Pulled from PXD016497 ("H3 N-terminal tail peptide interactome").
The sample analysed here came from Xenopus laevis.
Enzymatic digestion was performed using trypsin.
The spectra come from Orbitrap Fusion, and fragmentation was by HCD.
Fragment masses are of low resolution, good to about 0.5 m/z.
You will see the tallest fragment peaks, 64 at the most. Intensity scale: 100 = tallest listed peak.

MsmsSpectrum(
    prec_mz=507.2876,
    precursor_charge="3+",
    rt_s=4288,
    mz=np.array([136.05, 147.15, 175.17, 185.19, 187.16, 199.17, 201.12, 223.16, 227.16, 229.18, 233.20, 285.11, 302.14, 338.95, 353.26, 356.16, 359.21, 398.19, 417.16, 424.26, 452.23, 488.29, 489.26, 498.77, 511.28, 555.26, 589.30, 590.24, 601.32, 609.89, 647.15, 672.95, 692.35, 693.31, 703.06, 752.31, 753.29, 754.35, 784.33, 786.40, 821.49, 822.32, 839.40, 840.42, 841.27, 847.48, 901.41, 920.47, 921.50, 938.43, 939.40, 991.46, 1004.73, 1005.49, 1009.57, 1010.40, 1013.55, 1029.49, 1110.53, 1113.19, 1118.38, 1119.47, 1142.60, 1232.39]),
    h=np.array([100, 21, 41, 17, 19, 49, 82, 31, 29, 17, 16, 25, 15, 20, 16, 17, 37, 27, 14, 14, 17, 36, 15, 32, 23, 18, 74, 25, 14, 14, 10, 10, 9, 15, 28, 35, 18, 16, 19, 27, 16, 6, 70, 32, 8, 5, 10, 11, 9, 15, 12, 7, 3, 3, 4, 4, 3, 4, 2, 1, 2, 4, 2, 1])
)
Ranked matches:
1. LLGNLAVSYTEAIR | high
Calculated monoisotopic mass: 1518.8406 Da
Error: +0.2 ppm
Matched intensity: 52%
Cleavages seen: 10 of 13
Measured neutral mass: 1518.841 Da
Order not shown by the fragments: G3-N4, A12-I13
Peaks accounted for: 136.05 = immonium Y; 175.17 = y1; 199.17 = a2; 227.16 = b2; 359.21 = y3; 398.19 = b4; 488.29 = y4; 489.26 = y4 isotope; 511.28 = b5; 589.30 = y5; 590.24 = y5 isotope; 609.89 = y11-H2O++; 647.15 = y12++; 752.31 = y6; 753.29 = y6 isotope; 839.40 = y7; 840.42 = y7 isotope; 920.47 = y8-H2O; 938.43 = y8; 991.46 = y9-H2O; 1009.57 = y9